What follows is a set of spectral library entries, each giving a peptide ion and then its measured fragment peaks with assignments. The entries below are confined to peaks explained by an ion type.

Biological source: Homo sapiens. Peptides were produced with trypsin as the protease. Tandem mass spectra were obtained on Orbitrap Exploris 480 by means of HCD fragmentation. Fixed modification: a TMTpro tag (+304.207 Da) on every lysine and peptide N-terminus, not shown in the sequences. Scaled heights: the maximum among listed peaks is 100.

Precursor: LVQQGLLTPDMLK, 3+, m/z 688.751
171.113 6 int. GL
185.092 16 int. PD-CO
186.088 16 int. QG
213.087 56 int. PD
215.139 15 int. LT
228.134 6 int. VQ
257.124 7 int. QQ
305.215 22 tag ion
314.134 8 int. TPD
344.128 19 int. PDM
390.304 17 a1
418.299 70 b1
451.320 80 y1
454.266 6 y5^2
489.373 6 a2
517.367 95 b2
564.404 40 y2
617.428 6 a3
645.425 66 b3
695.445 33 y3
773.484 22 b4
810.471 23 y4
813.479 6 b5-NH3
830.505 100 b5
907.524 44 y5
915.594 14 a6
943.589 33 b6
1008.573 7 y6
1056.673 7 b7
Estimated confidence: 99%

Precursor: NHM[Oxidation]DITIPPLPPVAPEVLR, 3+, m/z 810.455
110.071 73 immonium H
175.119 100 y1
183.149 26 int. IP-CO
195.113 30 int. PP
211.144 20 int. IP
305.215 84 tag ion
409.693 83 b4^2
489.293 58 y9^2
502.298 49 int. PPLPP
507.754 76 b6-H2O^2
556.315 25 b2
613.365 31 y5
684.401 24 y6
880.524 41 y8
977.578 81 y9
1187.714 26 y11
1284.768 57 y12
Estimated confidence: 99%

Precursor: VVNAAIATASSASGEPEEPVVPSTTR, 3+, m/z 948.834
169.134 7 int. PV-CO
173.092 7 int. AT
175.119 19 y1
197.129 11 int. PV
199.108 13 int. EP-CO
227.103 25 int. EP
305.215 11 tag ion
356.145 30 int. EPE
404.283 16 b1
503.354 9 b2
544.272 10 y5-NH3
561.299 82 y5
617.393 19 b3
660.367 11 y6
688.431 34 b4
759.469 100 b5
856.488 47 y8
872.552 34 b6
943.591 18 b7
985.530 14 y9
1211.627 44 y11
1397.693 9 y13
1484.723 8 y14
Estimated confidence: 99%